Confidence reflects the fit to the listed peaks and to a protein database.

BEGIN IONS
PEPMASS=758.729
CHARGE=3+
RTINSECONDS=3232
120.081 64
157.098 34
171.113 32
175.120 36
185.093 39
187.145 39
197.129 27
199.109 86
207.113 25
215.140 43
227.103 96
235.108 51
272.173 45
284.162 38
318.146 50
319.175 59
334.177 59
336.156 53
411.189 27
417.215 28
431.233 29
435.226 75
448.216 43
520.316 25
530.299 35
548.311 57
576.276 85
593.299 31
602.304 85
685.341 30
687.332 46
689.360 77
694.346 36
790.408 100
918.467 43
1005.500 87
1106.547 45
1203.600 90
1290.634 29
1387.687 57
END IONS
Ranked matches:
- ITSFVIPEPSPTSQTIQEGSR (0.99)
Modifications: none | Molecular formula: C99H160N26O35 | Theoretical neutral mass: 2273.1539 Da | Intensity explained: 94% | Species: Homo sapiens | Neutral mass: 2273.165 Da
Peak annotations:
- 120.08: immonium F
- 157.10: int(PS-CO)
- 171.11: int(PT-CO)
- 175.12: y1
- 185.09: int(PS)
- 187.15: a2
- 197.13: b2-H2O
- 199.11: int(PT)
- 207.11: int(SF-CO)
- 215.14: b2
- 227.10: int(PE)
- 235.11: int(SF)
- 284.16: b3-H2O
- 318.15: int(TSF-H2O)
- 319.18: y3
- 334.18: int(SFV)
- 336.16: int(TSF)
- 411.19: int(PEPS)
- 431.23: b4-H2O
- 435.23: int(TSFV)
- 448.22: y4
- 520.32: a5
- 530.30: b5-H2O
- 548.31: b5
- 576.28: y5
- 593.30: y11-H2O 2+
- 602.30: y11 2+
- 685.34: y13-H2O 2+
- 689.36: y6
- 694.35: y13 2+
- 790.41: y7
- 918.47: y8
- 1005.50: y9
- 1106.55: y10
- 1203.60: y11
- 1290.63: y12
- 1387.69: y13

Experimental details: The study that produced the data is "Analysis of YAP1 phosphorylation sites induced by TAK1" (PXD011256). Sample source (organism): Homo sapiens. Proteolysis was carried out with trypsin. Instrument = LTQ Orbitrap Elite; fragmentation = HCD.